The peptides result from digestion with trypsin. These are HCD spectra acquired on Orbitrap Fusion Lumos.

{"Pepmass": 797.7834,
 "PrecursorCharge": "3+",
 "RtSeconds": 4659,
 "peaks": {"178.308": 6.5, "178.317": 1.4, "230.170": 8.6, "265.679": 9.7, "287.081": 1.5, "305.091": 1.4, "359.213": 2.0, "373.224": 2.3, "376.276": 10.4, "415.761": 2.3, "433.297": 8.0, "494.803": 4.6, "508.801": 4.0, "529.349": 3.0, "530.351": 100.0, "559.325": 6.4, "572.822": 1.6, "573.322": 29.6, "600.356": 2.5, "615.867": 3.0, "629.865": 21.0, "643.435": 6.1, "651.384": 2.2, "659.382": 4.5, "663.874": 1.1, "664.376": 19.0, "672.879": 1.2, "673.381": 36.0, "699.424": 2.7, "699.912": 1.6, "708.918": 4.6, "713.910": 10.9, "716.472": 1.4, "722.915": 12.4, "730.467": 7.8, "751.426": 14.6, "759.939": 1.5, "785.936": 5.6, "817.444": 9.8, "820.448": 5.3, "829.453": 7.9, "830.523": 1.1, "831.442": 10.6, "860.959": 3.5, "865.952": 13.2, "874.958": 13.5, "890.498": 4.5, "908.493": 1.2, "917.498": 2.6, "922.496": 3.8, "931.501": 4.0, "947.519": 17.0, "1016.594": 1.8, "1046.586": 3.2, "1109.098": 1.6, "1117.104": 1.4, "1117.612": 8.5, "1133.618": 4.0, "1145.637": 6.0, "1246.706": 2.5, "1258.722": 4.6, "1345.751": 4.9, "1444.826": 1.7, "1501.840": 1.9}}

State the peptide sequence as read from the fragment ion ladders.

With m/z 797.7834 and charge 3+, the precursor has a neutral mass of 2390.328 Da.

y series, read from the C-terminus, beginning at water plus a proton (19.018):
y1 376.276: +357.258 = K(+229.16)
y2 433.297: +57.021 = G
y3 530.351: +97.054 = P
y4 643.435: +113.084 = L/I
y5 730.467: +87.032 = S
y6 890.498: +160.031 = C(+57.02)
y7 947.519: +57.021 = G
y8 1046.586: +99.067 = V
y9 1133.618: +87.032 = S
y10 1246.706: +113.088 = L/I
The last y ion falls 1144.63 short of MH+, which corresponds to an unread stretch

b ladder from the N-terminus, baseline proton = 1.007:
b1 359.213: +358.206 = E with the terminal +229.16
b2 716.472: +357.259 = K(+229.16)
b3 830.523: +114.051 = N
b4 1016.594: +186.071 = W
b5 1145.637: +129.043 = E
b6 1258.722: +113.085 = L/I
b7 1345.751: +87.029 = S
b8 1444.826: +99.075 = V
b9 1501.840: +57.014 = G

We match the spectrum to (tmt)-EK(tmt)NWELSVGC(cam)SIPGK(tmt), calculated mass 2390.324 Da. These steps cannot tell L from I.

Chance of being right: 99%
Annotation: [(230.17, "whole tag"), (265.68, "y3^2"), (287.08, "internal GC(cam)S-18"), (305.09, "internal GC(cam)S"), (359.21, "b1"), (376.28, "y1"), (415.76, "b3^2"), (433.30, "y2"), (508.80, "b4^2"), (530.35, "y3"), (573.32, "b5^2"), (629.87, "b6^2"), (643.44, "y4"), (664.38, "b7-18^2"), (673.38, "b7^2"), (713.91, "b8-18^2"), (716.47, "b2"), (722.92, "b8^2"), (730.47, "y5"), (751.43, "b9^2"), (830.52, "b3"), (831.44, "b10^2"), (865.95, "b11-18^2"), (874.96, "b11^2"), (890.50, "y6"), (922.50, "b12-18^2"), (931.50, "b12^2"), (947.52, "y7"), (1016.59, "b4"), (1046.59, "y8"), (1133.62, "y9"), (1145.64, "b5"), (1246.71, "y10"), (1258.72, "b6"), (1345.75, "b7"), (1444.83, "b8"), (1501.84, "b9")]